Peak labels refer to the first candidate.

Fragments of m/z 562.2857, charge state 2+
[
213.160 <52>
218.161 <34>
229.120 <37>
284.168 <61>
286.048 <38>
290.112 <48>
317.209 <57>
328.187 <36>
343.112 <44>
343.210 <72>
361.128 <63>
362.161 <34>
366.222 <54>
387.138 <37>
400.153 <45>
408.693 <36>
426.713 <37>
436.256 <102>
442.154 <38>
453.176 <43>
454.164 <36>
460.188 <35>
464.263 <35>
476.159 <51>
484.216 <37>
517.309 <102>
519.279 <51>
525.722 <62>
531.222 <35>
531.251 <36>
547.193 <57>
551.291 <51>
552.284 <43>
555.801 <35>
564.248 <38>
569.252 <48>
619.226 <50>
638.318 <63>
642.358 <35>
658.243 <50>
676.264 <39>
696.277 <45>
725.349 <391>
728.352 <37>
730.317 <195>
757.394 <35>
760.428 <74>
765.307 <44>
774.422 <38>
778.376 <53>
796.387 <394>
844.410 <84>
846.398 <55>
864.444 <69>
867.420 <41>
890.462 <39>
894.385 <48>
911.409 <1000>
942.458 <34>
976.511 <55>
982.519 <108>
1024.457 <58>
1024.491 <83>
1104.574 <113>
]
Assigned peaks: 911.409 (y9); 796.387 (y8); 725.349 (y7); 436.256 (y4); 1024.491 (y10); 638.318 (y6); 778.376 (y8-H2O); 213.160 (b2); 551.291 (y5); 894.385 (y9-NH3); 229.120 (int. ID); 328.187 (b3)
Rank 1: VIDASSDAFAK
Probability correct: 0.99
Competing matches: none found
Modified residues: none | Monoisotopic mass: 1122.5557 Da | Error: +1.0 ppm | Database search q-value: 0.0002 | Organism: Caulobacter vibrioides | Neutral mass: 1122.557 Da

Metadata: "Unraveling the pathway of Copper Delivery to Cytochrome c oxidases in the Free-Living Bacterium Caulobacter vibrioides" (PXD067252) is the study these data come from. Taxonomy: Caulobacter vibrioides NA1000. Experimental condition: strain: NA1000; material: whole cells. Digestion of the proteins employed trypsin. Run on timsTOF Pro.